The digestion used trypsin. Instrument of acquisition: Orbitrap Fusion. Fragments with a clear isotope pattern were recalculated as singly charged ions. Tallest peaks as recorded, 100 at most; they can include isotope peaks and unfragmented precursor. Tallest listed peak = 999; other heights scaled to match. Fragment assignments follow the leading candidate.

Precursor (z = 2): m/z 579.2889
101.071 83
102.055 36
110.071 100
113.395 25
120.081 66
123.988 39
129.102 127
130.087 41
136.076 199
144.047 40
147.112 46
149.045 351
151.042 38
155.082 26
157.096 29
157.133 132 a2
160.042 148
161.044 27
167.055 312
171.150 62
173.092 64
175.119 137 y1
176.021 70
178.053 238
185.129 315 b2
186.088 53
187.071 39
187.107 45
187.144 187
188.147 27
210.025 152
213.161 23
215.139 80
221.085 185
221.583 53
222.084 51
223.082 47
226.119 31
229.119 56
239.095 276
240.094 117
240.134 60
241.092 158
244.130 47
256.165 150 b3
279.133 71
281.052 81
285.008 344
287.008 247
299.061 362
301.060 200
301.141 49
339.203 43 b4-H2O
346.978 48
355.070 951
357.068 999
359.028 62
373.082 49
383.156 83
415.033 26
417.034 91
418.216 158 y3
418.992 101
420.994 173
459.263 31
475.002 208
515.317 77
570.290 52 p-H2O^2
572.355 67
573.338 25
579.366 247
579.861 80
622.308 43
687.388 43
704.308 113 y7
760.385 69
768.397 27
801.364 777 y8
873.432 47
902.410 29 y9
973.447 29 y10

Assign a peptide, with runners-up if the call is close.
1) LAATPGGGDWGR - 99%

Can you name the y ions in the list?
y1, y3, y7, y8, y9 and y10.

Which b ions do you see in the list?
b2 and b3.

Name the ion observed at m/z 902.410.
m/z 902.410 represents y9, namely the last 9 residues (TPGGGDWGR), charge 1+.

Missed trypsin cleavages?
No.